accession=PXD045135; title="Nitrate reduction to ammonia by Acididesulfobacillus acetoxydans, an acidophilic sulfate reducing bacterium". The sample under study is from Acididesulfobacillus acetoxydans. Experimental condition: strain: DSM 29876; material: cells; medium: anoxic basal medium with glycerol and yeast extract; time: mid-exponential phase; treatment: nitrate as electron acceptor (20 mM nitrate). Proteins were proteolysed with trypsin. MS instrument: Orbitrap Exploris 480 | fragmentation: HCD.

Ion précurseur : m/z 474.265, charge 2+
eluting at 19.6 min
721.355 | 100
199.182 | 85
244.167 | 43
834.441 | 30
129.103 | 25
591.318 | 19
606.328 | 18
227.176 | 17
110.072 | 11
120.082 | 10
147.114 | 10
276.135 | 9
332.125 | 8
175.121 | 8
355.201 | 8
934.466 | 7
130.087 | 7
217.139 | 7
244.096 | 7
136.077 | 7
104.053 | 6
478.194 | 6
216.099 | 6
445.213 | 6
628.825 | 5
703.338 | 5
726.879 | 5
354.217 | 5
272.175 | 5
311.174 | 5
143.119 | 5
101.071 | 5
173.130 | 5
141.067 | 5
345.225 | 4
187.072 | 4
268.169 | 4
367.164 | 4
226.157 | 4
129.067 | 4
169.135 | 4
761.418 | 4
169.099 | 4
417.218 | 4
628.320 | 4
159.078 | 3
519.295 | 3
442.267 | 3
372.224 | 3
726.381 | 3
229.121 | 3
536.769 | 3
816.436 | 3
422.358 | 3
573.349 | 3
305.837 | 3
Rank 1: LLDSFQPK
Est. probability: 99%
Alternatives: none found
Calculated monoisotopic mass: 946.5124 Da
Explained intensity: 68%
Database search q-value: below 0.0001
From protein: Stage 0 sporulation protein A homolog (DEACI_2843, A0A8S0X633)
Position in protein: 44-51
Organism: Acididesulfobacillus acetoxydans
Precursor neutral mass: 946.515 Da
Stretches of unproven order: none
Interpreted peaks:
* 147.11 = y1
* 244.17 = y2
* 372.22 = y3
* 519.30 = y4
* 606.33 = y5
* 721.36 = y6
* 834.44 = y7
* 227.18 = b2
* 129.10 = y1-H2O
* 130.09 = y1-NH3
* 226.16 = y2-H2O
* 354.22 = y3-H2O
* 355.20 = y3-NH3
* 703.34 = y6-H2O
* 816.44 = y7-H2O
* 199.18 = a2
* 229.12 = LD internal
* 276.14 = FQ internal
* 478.19 = DSFQ internal
* 101.07 = Q immonium
* 120.08 = F immonium